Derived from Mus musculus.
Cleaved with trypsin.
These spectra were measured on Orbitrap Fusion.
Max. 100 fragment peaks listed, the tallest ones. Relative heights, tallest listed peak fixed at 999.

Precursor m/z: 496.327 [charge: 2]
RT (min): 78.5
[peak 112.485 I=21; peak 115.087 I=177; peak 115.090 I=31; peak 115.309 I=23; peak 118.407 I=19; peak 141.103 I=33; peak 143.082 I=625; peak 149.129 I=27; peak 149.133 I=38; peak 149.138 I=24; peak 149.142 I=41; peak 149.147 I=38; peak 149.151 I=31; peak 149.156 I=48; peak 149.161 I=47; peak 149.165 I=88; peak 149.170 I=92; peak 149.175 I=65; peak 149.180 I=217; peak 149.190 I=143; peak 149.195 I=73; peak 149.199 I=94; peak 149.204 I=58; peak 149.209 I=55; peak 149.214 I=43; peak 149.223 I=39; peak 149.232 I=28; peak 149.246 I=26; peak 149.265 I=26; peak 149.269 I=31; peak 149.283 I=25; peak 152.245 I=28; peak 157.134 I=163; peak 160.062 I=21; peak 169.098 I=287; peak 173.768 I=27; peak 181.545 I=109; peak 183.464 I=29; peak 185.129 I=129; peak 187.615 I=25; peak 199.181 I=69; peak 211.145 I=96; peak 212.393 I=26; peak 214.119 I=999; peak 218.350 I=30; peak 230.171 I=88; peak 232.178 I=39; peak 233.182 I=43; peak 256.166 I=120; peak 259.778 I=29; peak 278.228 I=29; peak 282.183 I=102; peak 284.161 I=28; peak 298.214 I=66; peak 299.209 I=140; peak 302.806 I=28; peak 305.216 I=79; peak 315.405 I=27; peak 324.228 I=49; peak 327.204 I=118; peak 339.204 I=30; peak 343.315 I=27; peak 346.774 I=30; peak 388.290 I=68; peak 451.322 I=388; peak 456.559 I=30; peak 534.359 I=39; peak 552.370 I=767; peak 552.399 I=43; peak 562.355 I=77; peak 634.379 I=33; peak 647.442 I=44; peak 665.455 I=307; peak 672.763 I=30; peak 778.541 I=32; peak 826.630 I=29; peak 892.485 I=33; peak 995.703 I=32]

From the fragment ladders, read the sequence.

Precursor m/z 496.327, charge 2+, neutral mass 990.639 Da.

y series, C-terminal end first, starting from the mass of water plus a proton (19.018):
y1 451.322: +432.304 = K(+304.21)
y2 552.370: +101.048 = T
y3 665.455: +113.085 = L/I
y4 778.541: +113.086 = L/I
Last y ion to MH+: 213.11 = perhaps G + R, or N + V (order unknown)

For the b series, read from the N-terminus and start from a proton (1.007):
b2 143.082: +142.075 = a gap consistent with A + A
b3 214.119: +71.037 = A
b4 327.204: +113.085 = L/I
From the final b ion to the whole peptide (MH+ minus water): 646.43 = an unread stretch

Sequence with mass gaps: <142.075>ALLTK[TMTpro]. Read L as L or I.

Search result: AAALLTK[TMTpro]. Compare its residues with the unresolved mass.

The gap of 142.075 is AA, calculated 142.074.
The whole peptide comes to 990.640 Da, against 990.639 measured.

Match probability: 95%
Fragment assignments:
115.087 → a2
143.082 → b2
157.134 → internal-AL-28
185.129 → internal-AL
214.119 → b3
256.166 → internal-AAL
298.214 → internal-ALL
299.209 → a4
305.216 → whole tag
327.204 → b4
451.322 → y1
534.359 → y2-18
552.370 → y2
647.442 → y3-18
665.455 → y3
778.541 → y4